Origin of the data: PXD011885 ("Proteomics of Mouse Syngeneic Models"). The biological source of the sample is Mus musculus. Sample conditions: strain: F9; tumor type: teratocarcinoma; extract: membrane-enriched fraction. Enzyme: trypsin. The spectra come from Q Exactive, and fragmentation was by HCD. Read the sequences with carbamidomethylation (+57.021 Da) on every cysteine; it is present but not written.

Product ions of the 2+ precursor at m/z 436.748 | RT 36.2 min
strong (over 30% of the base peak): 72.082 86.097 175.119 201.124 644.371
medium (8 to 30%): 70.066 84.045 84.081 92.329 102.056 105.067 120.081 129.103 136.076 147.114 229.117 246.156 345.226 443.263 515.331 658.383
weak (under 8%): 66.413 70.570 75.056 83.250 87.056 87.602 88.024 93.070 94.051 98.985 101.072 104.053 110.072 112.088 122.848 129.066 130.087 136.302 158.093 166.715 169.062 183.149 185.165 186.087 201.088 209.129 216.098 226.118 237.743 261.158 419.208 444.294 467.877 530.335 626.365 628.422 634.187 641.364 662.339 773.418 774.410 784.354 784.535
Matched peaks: [(175.119, "y1 +R"), (246.156, "y2 +A"), (345.226, "y3 +V"), (444.294, "y4 +V"), (515.331, "y5 +A"), (644.371, "y6 +E"), (773.418, "y7 +E"), (229.117, "b2 +VE"), (158.093, "y1-NH3"), (626.365, "y6-H2O"), (201.124, "a2"), (201.088, "int EA"), (72.082, "immonium V"), (84.045, "immonium E-H2O"), (102.056, "immonium E"), (112.088, "immonium R-NH3")]
Suggested sequence: VEEAVVAR
Conf.: 99%
Chemical formula: C37H65N11O13
Calculated monoisotopic mass: 871.4763 Da
Intensity explained: 54%
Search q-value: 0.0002
Source protein: Ribosome biogenesis regulatory protein homolog (Rrs1, Q9CYH6)
Neutral mass: 871.481 Da
Residues the ladder does not order: none